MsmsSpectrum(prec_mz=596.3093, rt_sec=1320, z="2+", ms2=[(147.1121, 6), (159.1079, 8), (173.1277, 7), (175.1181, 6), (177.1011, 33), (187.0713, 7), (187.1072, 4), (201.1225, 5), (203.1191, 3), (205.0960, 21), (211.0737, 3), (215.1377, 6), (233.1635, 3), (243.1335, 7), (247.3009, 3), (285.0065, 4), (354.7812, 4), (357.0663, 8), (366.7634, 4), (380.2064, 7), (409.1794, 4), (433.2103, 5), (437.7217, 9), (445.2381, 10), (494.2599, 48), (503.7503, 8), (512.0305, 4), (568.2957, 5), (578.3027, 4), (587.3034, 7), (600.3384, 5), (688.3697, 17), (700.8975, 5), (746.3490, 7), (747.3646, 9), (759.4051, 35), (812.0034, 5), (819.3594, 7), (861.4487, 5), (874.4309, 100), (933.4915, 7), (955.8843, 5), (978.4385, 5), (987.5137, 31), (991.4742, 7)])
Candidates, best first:
* GFIDASRPGGSK	99%
Calculated mass: 1190.6044 Da | Error: -0.3 ppm | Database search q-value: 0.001 | Observed mass: 1190.604 Da
Ions assigned:
mz,ion
147.1121,y(1)+
445.2381,y(5)+
688.3697,y(7)+
759.4051,y(8)+
380.2064,y(8)++
874.4309,y(9)+
437.7217,y(9)++
987.5137,y(10)+
494.2599,y(10)++
205.0960,b(2)+
433.2103,b(4)+
177.1011,a(2)+
587.3034,parent-H2O++
187.0713,DA internal

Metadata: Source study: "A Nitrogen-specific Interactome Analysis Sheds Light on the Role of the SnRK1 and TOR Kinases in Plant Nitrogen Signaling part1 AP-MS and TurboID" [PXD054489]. The origin of the sample is Arabidopsis thaliana. Conditions of this sample: strain: PSB-D cell culture; material: cell suspension culture cells. The protease used was trypsin. For these measurements the instrument was Q Exactive.